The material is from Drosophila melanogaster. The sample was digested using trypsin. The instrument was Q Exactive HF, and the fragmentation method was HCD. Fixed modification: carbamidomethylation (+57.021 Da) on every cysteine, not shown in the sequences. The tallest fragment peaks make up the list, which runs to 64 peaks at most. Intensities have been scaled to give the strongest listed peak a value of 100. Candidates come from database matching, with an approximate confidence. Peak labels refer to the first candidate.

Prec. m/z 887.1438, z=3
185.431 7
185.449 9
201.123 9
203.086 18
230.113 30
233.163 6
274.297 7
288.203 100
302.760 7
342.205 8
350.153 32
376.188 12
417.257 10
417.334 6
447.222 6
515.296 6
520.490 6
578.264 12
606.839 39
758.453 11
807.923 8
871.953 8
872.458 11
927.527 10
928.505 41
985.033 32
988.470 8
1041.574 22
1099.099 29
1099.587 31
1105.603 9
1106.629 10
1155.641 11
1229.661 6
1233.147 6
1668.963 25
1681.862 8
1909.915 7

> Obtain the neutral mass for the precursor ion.
Result 2658.410 Da; calc: (m/z − 1.00728) × 3.

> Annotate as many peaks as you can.
y2 = 288.20, y8 = 927.53, y10 2+ = 606.84, y14 2+ = 807.92, y15 2+ = 871.95, y16 2+ = 928.51, y17 2+ = 985.03, y18 2+ = 1041.57, y19 2+ = 1099.10, y20 2+ = 1155.64, b2 = 203.09, b3 = 350.15, b5 = 578.26, internal TV = 201.12, internal LDI = 342.21, internal FLD = 376.19, internal AFLD = 447.22, y15 2+ isotope = 872.46

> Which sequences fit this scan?
MAFLDILLQSTVDERPLSNLDIR
Probability: 99%

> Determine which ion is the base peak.
For m/z 288.203, the assignment is y2: the last 2 residues (IR), charge 1+.